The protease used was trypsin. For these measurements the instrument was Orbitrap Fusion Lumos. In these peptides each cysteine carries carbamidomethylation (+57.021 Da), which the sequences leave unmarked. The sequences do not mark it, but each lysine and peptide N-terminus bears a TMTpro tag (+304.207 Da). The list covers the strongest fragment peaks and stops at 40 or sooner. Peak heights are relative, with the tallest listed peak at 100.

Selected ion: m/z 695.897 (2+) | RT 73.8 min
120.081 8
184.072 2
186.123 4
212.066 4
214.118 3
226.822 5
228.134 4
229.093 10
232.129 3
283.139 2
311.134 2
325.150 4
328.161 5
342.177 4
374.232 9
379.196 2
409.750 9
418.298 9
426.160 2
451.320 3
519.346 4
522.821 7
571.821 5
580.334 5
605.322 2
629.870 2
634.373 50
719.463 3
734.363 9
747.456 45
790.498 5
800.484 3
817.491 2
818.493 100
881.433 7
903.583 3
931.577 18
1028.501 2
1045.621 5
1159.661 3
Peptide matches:
1. LTDLAINNVN	tentative
2. LTDLALNNVN	tentative
Peak identities for the leading candidate:
* 214.118 = y2-H2O
* 228.134 = internal IN
* 229.093 = internal NN
* 232.129 = y2
* 328.161 = y3-H2O
* 342.177 = internal INN
* 418.298 = b1
* 519.346 = b2
* 634.373 = b3
* 719.463 = a4
* 747.456 = b4
* 790.498 = a5
* 800.484 = b5-H2O
* 818.493 = b5
* 903.583 = a6
* 931.577 = b6
* 1045.621 = b7
* 1159.661 = b8